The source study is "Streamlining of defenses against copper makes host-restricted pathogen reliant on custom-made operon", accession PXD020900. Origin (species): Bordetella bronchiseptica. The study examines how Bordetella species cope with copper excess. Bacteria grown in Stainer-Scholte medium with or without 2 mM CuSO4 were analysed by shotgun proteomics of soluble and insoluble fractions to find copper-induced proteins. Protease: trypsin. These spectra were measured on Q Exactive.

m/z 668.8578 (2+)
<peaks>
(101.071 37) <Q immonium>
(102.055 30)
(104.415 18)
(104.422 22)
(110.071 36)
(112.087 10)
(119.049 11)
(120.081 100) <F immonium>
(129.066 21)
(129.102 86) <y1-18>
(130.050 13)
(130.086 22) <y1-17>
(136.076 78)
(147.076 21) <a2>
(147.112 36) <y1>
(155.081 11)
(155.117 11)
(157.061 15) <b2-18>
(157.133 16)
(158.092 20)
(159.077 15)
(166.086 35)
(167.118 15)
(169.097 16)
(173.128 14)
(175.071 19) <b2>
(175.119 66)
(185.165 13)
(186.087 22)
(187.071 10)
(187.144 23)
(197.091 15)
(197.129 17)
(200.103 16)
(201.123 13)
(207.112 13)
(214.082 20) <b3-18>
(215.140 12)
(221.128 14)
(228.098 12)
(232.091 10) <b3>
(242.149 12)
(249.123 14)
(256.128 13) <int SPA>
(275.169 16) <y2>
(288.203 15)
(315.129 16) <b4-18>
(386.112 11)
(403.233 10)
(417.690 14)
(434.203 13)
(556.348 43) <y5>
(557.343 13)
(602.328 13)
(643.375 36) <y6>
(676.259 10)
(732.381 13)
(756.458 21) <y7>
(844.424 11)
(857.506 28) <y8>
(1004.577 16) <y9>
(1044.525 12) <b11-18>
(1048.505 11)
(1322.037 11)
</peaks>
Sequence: SSGTFTISPALQK (0.99)
Modified residues: none
Explained intensity: 41%
Backbone bonds with an ion: 9 of 12
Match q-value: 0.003
Measured neutral mass: 1335.701 Da
Specificity: one end was not made by the enzyme
Residues the ladder does not order: P9-L11